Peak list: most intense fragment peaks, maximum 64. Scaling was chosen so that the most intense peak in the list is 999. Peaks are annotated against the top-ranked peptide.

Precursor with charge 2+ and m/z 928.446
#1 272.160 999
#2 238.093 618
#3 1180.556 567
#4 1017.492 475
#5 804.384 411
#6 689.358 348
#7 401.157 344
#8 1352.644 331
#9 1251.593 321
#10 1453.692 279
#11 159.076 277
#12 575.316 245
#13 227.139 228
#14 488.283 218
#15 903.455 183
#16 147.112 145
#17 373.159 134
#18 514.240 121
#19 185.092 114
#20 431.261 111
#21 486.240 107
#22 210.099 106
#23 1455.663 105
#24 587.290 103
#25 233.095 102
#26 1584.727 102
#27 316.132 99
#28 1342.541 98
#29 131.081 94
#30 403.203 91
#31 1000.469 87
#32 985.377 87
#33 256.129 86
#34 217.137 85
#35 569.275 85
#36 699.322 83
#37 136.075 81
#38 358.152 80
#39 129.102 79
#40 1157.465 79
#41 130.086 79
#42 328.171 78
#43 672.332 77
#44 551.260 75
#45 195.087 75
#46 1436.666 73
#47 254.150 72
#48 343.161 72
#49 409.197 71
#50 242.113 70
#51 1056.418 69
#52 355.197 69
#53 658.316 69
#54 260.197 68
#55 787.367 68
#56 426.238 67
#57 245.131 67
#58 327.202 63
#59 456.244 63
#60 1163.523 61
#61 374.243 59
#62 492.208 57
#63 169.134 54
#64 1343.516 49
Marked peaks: 147.112 (y1+), 260.197 (y2+), 374.243 (y3+), 431.261 (y4+), 488.283 (y5+), 575.316 (y6+), 689.358 (y7+), 804.384 (y8+), 903.455 (y9+), 1017.492 (y10+), 1180.556 (y11+), 1251.593 (y12+), 1352.644 (y13+), 1453.692 (y14+), 1584.727 (y15+), 159.076 (b2+), 272.160 (b3+), 403.203 (b4+), 129.102 (y1-H2O+), 130.086 (y1-NH3+), 672.332 (y7-NH3+), 787.367 (y8-NH3+), 1000.469 (y10-NH3+), 1163.523 (y11-NH3+), 1436.666 (y14-NH3+), 254.150 (b3-H2O+), 486.240 (b5-H2O+), 587.290 (b6-H2O+), 658.316 (b7-H2O+), 131.081 (a2+), 217.137 (LM-CO internal), 233.095 (MT internal), 245.131 (LM internal), 492.208 (YNVD internal), 136.075 (Imm-Y)
Match: SALMTTAYNVDNSGGNIK
Estimated probability: 0.99
Modified residues: none
Elemental formula: C77H126N22O29S
Theoretical neutral mass: 1854.8782 Da
Bond coverage: 16 of 17
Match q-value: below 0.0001
Protein's organism: Glycine max
Order taken from the database: S1-A2

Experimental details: Taxonomy: Glycine max. Sample details: material: leaf; setting: growth chamber, vermiculite; time: 28 days after planting. Protease used: trypsin. Source instrument: Q Exactive HF.